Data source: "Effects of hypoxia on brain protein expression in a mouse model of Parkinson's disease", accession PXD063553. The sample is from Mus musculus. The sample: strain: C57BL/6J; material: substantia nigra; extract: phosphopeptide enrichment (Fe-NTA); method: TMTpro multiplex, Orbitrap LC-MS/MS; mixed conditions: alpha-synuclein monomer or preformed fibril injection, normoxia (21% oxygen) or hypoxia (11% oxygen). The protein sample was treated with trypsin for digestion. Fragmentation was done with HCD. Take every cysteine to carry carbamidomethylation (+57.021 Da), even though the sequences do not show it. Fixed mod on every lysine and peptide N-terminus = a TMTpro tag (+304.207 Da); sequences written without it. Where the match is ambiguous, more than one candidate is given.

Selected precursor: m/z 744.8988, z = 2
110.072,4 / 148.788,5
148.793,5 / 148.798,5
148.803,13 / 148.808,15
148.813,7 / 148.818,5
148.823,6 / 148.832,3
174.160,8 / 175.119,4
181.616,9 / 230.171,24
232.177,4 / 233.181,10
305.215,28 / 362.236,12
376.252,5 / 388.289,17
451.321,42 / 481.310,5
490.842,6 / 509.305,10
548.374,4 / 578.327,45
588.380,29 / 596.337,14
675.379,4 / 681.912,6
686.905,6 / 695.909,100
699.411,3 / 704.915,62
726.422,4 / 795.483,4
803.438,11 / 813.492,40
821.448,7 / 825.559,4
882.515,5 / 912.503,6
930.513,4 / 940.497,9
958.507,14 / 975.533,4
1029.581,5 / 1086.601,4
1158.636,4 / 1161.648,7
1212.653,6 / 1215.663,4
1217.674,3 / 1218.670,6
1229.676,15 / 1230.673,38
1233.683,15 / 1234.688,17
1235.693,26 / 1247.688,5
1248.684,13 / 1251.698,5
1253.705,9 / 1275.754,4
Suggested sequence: GFS(+79.97)PQHK
Conf.: very strong
Mods: phosphorylation on S3; Elemental formula: C52[13C]14H104N13[15N]4O19P; Calculated mass: 1487.7783 Da; Explained intensity: 43%; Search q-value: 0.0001; Protein: Protein phosphatase 3 catalytic subunit alpha (Ppp3ca, P63328); Position in protein: 460-466; Residues the ladder does not order: P4-Q5
Peak labels: {"p-H3PO4++": 695.909, "b3-H3PO4": 578.327, "y1": 451.321, "y4": 813.492, "y2": 588.380, "whole tag": 305.215, "b1": 362.236, "b5-H3PO4": 803.438, "b2": 509.305, "b6-H3PO4": 940.497, "a2": 481.310, "y5-H3PO4": 882.515, "y6-H3PO4": 1029.581, "y4-H2O": 795.483, "b4-H3PO4": 675.379, "H immonium": 110.072, "y3-NH3": 699.411}